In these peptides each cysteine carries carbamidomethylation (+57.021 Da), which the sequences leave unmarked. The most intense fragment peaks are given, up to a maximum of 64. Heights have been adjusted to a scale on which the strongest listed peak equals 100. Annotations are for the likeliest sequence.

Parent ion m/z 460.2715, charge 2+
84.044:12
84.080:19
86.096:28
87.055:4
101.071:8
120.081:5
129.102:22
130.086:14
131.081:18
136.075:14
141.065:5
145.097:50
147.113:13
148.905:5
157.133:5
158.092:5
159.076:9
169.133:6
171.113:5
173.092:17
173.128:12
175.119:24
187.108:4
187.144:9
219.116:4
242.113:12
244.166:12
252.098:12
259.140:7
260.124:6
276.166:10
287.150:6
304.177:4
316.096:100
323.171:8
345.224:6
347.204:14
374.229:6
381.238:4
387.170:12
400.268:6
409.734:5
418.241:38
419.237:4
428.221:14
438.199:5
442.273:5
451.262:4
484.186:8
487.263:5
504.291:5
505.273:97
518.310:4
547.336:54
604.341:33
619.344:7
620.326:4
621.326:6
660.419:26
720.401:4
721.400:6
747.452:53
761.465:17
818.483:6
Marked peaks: 147.113 [y1 +K] | 244.166 [y2 +P] | 400.268 [y3 +R] | 547.336 [y4 +F] | 660.419 [y5 +I] | 747.452 [y6 +S] | 374.229 [y6^2] | 818.483 [y7 +A] | 173.092 [b2 +TA] | 260.124 [b3 +S] | 129.102 [y1-18] | 130.086 [y1-17] | 242.113 [b3-18] | 145.097 [a2] | 451.262 [parent-18^2] | 504.291 [internal-SIFR] | 84.080 [immonium K-17] | 86.096 [immonium L/I] | 120.081 [immonium F]
Peptide: TASIFRPK, probability 0.95
Modifications: none; Calculated monoisotopic mass: 918.5287 Da; Mass error: -0.3 ppm; Intensity explained: 37%; Measured neutral mass: 918.528 Da; Residues the ladder does not order: none

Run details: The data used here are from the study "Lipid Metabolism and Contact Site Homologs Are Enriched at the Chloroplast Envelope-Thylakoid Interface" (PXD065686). Sample species: Lathyrus oleraceus. Experimental condition: material: chloroplast membrane fraction; extract: sucrose gradient membrane fraction, in-gel tryptic digest. The protein sample was treated with trypsin for digestion. The data come from Orbitrap Eclipse.